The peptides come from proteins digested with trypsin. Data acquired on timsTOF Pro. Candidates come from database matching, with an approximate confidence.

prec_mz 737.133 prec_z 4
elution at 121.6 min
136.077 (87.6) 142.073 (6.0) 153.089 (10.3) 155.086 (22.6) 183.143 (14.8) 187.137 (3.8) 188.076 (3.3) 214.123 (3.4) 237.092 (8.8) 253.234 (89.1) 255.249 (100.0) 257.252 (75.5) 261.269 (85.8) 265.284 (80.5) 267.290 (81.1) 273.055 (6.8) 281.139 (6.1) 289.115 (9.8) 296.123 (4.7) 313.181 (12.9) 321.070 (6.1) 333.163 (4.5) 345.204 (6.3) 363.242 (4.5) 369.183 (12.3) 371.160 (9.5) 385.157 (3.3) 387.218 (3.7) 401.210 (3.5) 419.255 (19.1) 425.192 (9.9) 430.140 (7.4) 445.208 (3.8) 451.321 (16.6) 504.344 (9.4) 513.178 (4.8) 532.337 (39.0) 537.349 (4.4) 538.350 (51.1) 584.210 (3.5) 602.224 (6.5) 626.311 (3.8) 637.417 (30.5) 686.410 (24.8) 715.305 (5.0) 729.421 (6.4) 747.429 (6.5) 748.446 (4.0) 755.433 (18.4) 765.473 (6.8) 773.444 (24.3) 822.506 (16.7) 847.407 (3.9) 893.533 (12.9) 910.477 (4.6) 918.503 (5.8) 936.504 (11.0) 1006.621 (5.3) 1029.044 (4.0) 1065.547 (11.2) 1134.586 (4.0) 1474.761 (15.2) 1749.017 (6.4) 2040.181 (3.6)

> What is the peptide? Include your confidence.
  [+304.2071]-NLPGSYEC[+57.0215]IC[+57.0215]GPDTALAGQVSK[+304.2071], near certain

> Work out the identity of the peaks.
136.077 -> imm Y | 419.255 -> b1 | 430.140 -> int(C[+57.0215]GPD) | 451.321 -> y1 | 504.344 -> a2 | 532.337 -> b2 | 538.350 -> y2 | 637.417 -> y3 | 686.410 -> b4 | 748.446 -> y4-NH3 | 755.433 -> b5-H2O | 765.473 -> y4 | 773.444 -> b5 | 822.506 -> y5 | 893.533 -> y6 | 918.503 -> b6-H2O | 936.504 -> b6 | 1006.621 -> y7 | 1065.547 -> b7

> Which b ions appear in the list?
b1, b2, b4, b5, b6 and b7.

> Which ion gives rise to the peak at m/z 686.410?
The signal at m/z 686.410 is annotated b4: the first 4 residues (NLPG), charge 1+.

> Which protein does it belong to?
Thrombomodulin (I79_018102, G3I3T4), residues 691 to 712 (other genes whose proteins hold it: 1).

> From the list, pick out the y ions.
y1, y2, y3, y4, y5, y6 and y7.